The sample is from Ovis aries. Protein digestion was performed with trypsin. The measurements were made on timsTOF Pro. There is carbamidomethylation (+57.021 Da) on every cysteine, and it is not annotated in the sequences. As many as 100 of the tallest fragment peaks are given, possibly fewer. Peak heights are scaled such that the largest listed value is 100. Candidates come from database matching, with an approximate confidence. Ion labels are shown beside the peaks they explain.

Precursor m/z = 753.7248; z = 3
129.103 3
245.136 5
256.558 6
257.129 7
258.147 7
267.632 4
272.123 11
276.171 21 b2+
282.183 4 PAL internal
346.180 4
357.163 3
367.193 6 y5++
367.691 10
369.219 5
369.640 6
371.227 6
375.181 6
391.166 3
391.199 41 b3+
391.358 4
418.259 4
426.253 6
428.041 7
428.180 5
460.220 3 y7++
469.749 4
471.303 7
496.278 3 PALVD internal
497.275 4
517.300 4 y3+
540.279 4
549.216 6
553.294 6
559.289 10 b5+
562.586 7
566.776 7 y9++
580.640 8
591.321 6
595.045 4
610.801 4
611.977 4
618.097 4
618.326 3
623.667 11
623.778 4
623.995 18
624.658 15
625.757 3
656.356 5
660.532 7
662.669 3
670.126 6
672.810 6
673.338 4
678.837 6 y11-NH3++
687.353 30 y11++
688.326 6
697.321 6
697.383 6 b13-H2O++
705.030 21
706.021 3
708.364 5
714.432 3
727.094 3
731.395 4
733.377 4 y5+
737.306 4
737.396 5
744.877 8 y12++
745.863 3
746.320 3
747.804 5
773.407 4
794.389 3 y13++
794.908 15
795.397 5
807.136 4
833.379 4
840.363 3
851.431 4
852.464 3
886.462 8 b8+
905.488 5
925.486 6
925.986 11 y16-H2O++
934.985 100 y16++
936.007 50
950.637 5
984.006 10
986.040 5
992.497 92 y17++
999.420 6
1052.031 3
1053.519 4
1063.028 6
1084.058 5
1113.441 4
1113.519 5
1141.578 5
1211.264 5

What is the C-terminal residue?
Arginine (R)

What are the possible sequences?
{"FKDPALVDQLVNADSEWRR": "99%"}

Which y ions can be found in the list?
y3, y5, y7, y9, y11, y12, y13, y16 and y17.